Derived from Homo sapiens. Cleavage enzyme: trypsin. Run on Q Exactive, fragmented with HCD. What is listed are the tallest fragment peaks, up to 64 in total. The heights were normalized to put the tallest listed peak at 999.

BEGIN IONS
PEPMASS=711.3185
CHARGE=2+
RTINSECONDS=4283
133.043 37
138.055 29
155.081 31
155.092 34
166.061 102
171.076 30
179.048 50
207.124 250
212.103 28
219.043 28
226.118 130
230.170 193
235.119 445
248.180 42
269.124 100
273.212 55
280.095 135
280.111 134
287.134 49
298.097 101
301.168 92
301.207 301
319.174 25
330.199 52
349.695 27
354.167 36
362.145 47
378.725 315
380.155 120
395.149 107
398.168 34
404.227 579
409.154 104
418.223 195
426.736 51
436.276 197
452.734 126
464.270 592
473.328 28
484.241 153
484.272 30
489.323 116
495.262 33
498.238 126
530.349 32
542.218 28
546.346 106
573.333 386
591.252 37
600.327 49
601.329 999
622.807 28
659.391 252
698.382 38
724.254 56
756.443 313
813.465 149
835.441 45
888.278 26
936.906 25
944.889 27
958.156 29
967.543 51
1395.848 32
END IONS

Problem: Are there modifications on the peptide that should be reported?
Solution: Yes, report a TMT 6/10/11-plex tag on the N-terminus, carbamidomethylation on C6 and carbamidomethylation on C9.

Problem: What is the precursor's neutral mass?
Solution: That works out to 1420.622 Da: (m/z − 1.00728) × 2.

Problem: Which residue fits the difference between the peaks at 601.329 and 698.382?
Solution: A gap of 97.053 fits proline (P), residue mass 97.053.

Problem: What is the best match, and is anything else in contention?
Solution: (tmt)-AYHPHC(cam)FTC(cam)
How sure: confident

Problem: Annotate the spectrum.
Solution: b3 at 601.329, b2 at 464.270, internal HP at 235.119, a3 at 573.333, b1 at 301.207, internal HP-CO at 207.124, a2 at 436.276, b5 2+ at 418.223, tag ion at 230.170, y2 at 280.095, b6 2+ at 498.238, internal PHC(cam) at 395.149, y3-H2O at 409.154, internal HC(cam) at 298.097, y5 at 724.254, a1 at 273.212, y1 at 179.048, b5 at 835.441, b4 at 698.382, imm C(cam) at 133.043, internal PHC(cam)F at 542.218, b4 2+ at 349.695

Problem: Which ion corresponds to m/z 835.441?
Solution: The ion b5 gives the peak at m/z 835.441; it corresponds to the first 5 residues (AYHPH), charge 1+.